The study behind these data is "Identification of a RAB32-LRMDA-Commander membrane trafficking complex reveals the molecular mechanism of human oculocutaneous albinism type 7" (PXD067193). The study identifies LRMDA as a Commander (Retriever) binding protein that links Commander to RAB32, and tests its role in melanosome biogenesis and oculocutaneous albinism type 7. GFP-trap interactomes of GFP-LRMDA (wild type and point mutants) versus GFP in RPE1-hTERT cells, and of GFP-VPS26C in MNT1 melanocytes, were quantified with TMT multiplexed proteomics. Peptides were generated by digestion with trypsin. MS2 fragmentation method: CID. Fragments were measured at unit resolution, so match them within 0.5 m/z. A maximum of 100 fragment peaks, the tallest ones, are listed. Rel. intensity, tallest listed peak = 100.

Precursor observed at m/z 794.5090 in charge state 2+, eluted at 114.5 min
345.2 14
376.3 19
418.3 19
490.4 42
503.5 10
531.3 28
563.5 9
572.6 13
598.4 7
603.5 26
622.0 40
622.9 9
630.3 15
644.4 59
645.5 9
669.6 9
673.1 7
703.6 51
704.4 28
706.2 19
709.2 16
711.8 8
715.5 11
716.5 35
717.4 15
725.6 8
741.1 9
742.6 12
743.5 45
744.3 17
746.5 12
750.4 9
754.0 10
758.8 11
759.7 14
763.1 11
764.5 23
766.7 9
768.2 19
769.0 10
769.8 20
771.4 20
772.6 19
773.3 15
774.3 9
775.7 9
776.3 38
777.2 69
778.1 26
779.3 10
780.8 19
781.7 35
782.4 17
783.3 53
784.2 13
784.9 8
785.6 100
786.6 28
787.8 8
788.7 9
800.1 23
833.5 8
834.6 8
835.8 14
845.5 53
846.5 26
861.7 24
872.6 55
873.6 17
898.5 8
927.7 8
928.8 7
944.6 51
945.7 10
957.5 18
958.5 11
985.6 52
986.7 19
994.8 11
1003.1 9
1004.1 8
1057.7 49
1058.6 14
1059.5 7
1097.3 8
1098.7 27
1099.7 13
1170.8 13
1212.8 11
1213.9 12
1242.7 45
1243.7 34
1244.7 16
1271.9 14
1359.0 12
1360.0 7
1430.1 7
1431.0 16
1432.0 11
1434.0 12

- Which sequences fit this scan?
  (tmt)-STILVELINK(tmt), 99%

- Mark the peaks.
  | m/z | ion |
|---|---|
| 376.3 | y1 |
| 490.4 | y2 |
| 603.5 | y3 |
| 716.5 | y4 |
| 845.5 | y5 |
| 944.6 | y6 |
| 1057.7 | y7 |
| 1170.8 | y8 |
| 1271.9 | y9 |
| 418.3 | b2 |
| 531.3 | b3 |
| 644.4 | b4 |
| 743.5 | b5 |
| 872.6 | b6 |
| 985.6 | b7 |
| 1098.7 | b8 |
| 1212.8 | b9 |
| 927.7 | y6-17 |
| 715.5 | a5 |
| 785.6 | precursor-18(2+) |
| 645.5 | b4 M+1 |
| 717.4 | y4 M+1 |
| 744.3 | b5 M+1 |
| 846.5 | y5 M+1 |
| 873.6 | b6 M+1 |
| 945.7 | y6 M+1 |
| 986.7 | b7 M+1 |
| 1058.6 | y7 M+1 |
| 1099.7 | b8 M+1 |

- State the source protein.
  Tyrosine-protein phosphatase non-receptor type 14 (PTPN14, Q15678), residues 265 to 274.